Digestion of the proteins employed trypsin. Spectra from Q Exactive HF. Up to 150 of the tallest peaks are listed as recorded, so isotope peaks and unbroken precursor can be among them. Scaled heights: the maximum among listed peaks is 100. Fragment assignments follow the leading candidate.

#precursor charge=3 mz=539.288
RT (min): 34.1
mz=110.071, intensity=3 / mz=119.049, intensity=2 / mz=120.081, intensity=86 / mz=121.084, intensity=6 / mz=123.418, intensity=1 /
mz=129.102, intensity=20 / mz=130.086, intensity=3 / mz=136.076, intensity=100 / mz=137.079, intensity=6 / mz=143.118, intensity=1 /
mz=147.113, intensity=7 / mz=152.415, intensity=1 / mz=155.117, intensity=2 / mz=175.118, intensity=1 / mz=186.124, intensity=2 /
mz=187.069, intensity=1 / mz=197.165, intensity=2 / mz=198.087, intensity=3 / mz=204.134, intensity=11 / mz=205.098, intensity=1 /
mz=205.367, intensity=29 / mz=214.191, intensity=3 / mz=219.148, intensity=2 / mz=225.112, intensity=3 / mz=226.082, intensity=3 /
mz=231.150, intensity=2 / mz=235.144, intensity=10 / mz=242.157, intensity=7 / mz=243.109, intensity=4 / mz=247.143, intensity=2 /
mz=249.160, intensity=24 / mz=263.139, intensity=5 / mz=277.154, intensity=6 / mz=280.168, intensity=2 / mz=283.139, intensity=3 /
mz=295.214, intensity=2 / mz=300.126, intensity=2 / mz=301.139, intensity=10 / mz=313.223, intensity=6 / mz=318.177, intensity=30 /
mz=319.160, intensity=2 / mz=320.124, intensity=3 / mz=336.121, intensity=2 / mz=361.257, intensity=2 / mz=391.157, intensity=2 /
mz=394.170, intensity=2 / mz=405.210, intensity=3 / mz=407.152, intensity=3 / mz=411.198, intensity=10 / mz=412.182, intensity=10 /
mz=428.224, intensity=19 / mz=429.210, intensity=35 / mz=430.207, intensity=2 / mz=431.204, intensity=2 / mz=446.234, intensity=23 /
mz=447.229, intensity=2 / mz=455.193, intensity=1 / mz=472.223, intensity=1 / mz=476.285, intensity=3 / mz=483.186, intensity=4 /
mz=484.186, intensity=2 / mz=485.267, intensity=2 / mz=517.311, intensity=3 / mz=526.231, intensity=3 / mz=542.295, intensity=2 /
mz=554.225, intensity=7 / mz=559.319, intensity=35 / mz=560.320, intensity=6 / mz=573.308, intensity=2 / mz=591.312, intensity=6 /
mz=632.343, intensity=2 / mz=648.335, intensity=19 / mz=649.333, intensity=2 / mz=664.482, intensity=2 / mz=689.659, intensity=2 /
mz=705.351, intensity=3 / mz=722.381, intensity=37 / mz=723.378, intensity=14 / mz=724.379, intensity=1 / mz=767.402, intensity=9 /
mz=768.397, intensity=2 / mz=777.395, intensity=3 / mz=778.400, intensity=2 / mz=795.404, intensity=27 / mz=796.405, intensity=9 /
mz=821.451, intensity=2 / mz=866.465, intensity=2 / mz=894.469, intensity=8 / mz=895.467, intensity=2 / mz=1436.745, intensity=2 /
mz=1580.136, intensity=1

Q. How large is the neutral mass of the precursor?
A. 1614.842 Da, from (m/z − 1.00728) × 3.

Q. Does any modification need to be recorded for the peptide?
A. Nope.

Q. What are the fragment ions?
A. 147.113 = y1+ | 204.134 = y2+ | 318.177 = y3+ | 446.234 = y4+ | 559.319 = y5+ | 722.381 = y6+ | 821.451 = y7+ | 313.223 = b3+ | 476.285 = b4+ | 591.312 = b5+ | 648.335 = b6+ | 795.404 = b7+ | 894.469 = b8+ | 129.102 = y1-H2O+ | 130.086 = y1-NH3+ | 186.124 = y2-H2O+ | 428.224 = y4-H2O+ | 429.210 = y4-NH3+ | 542.295 = y5-NH3+ | 705.351 = y6-NH3+ | 295.214 = b3-H2O+ | 573.308 = b5-H2O+ | 777.395 = b7-H2O+ | 214.191 = a2+ | 205.098 = internal-GF | 219.148 = internal-FV-CO | 235.144 = internal-VY-CO | 243.109 = internal-QN | 247.143 = internal-FV | 249.160 = internal-YI-CO | 263.139 = internal-VY | 277.154 = internal-YI | 320.124 = internal-DGF | 336.121 = internal-YDG | 405.210 = internal-YIQ | 407.152 = internal-AYDG | 483.186 = internal-YDGF | 120.081 = imm. F | 136.076 = imm. Y | 121.084 = imm. F iso1 | 137.079 = imm. Y iso1 | 484.186 = internal-YDGF iso1 | 560.320 = y5+ iso1 | 649.333 = b6+ iso1 | 723.378 = y6+ iso1 | 724.379 = y6+ iso2 | 778.400 = b7-H2O+ iso1 | 796.405 = b7+ iso1 | 895.467 = b8+ iso1

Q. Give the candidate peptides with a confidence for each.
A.
1) KLAYDGFVYIQNGK (confidence 0.99)

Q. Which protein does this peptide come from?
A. DNA-directed RNA polymerase subunit Rpo1N (rpoA1, A0A5C0XPL7), residues 603 to 616 (other genes whose proteins hold it: 1).